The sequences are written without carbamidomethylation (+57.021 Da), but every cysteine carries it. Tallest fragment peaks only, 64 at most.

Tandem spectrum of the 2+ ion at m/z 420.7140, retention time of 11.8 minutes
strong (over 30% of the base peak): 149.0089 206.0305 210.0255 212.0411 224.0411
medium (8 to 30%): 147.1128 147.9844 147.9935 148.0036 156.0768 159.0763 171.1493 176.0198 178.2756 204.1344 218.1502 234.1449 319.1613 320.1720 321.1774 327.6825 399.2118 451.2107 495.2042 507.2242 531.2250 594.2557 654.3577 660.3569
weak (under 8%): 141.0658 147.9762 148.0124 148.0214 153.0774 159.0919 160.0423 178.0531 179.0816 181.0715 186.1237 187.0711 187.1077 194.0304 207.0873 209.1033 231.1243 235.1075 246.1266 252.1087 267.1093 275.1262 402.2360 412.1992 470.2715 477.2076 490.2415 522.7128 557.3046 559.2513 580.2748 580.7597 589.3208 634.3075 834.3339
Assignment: not identified

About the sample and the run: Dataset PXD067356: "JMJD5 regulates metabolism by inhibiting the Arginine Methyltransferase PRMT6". The study's record names Homo sapiens and Mus musculus. Proteins were subjected to digestion with trypsin. These are HCD spectra acquired on Orbitrap Fusion Lumos.